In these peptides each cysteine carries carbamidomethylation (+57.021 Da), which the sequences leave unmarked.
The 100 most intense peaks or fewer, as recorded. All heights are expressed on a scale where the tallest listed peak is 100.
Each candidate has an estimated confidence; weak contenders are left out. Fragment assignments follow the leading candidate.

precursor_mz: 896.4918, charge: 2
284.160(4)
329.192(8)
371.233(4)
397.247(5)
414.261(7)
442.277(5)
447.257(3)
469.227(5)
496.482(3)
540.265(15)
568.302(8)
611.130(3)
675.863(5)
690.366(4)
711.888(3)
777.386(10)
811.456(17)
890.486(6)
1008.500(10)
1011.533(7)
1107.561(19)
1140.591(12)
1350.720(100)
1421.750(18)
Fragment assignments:
- y7+, 811.456
- y9+, 1011.533
- y10+, 1140.591
- y12+, 1350.720
- y12++, 675.863
- y13+, 1421.750
- b4+, 371.233
- int PIEAE, 540.265
- int PELEV, 568.302
Proposed peptide: SGLLAPIEAEPELEVPK 90%
PTMs: none
Monoisotopic mass: 1790.9666 Da
Precursor error: +1.4 ppm
Explained intensity: 66%
Bonds covered: 5 of 16
Measured neutral mass: 1790.969 Da
Residues the ladder does not order: S1-L4, P6-I7, A9-E10, P11-K17

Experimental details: Organism(s): Arabidopsis thaliana. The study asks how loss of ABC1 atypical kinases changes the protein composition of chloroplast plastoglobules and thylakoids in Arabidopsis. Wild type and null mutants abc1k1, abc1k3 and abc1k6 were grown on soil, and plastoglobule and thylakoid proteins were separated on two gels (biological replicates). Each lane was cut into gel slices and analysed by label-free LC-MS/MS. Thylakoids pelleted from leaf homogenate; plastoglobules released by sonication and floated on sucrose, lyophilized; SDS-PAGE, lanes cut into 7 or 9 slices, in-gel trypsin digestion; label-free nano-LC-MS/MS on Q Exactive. Enzymatic digestion was performed using trypsin. The measurements were made on Q Exactive.